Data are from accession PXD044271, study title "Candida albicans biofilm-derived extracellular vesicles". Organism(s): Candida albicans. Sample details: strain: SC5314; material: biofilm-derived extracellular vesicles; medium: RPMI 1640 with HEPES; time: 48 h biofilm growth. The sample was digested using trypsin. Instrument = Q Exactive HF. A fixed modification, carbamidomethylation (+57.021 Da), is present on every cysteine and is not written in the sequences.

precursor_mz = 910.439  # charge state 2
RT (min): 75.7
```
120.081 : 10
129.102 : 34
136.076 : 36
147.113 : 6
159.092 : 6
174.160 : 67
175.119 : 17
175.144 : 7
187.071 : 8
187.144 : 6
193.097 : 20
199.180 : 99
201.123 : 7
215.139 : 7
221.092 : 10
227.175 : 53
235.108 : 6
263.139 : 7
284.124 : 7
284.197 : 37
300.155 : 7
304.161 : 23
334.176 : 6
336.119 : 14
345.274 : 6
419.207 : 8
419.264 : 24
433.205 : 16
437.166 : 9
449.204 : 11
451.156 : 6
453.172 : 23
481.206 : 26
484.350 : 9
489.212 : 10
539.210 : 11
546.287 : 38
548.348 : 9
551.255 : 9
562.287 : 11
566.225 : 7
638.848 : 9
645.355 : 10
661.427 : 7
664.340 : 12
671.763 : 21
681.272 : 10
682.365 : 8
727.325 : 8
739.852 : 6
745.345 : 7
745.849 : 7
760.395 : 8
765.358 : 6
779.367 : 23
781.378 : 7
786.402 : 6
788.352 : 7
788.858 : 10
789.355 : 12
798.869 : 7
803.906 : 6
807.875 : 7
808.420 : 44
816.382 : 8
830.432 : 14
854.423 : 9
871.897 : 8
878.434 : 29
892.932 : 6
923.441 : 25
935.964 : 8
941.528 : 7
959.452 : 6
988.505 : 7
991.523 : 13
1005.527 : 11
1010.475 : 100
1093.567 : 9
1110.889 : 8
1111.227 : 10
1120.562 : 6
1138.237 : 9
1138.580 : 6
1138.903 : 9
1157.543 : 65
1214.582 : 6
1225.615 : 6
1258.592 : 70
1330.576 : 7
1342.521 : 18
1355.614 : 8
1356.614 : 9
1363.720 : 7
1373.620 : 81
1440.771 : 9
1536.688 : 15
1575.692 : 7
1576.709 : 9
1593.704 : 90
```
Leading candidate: LLGYDTFSDYVLEER
Assignment confidence: confident
Modifications: none; Monoisotopic mass: 1818.8676 Da; Share of listed intensity explained: 58%; Protein match: Metalloendopeptidase (PRD1, Q5A2A7); Neutral mass: 1818.863 Da; Order taken from the database: none
Peak assignments: 120.081 (imm. F), 136.076 (imm. Y), 175.119 (y(1)), 193.097 (int. GY-28), 199.180 (a(2)), 221.092 (int. GY), 227.175 (b(2)), 235.108 (int. FS), 263.139 (int. YV), 284.197 (b(3)), 304.161 (y(2)), 334.176 (int. LGY), 336.119 (int. GYD), 433.205 (y(3)), 437.166 (int. GYDT), 449.204 (int. LGYD), 546.287 (y(4)), 562.287 (b(5)), 645.355 (y(5)), 788.352 (y(13)-18^2), 788.858 (y(13)-18^2 iso1), 789.355 (y(13)-18^2 iso2), 808.420 (y(6)), 923.441 (y(7)), 1010.475 (y(8)), 1157.543 (y(9)), 1258.592 (y(10)), 1355.614 (y(11)-18), 1356.614 (y(11)-18 iso1), 1373.620 (y(11)), 1536.688 (y(12)), 1575.692 (y(13)-18), 1593.704 (y(13))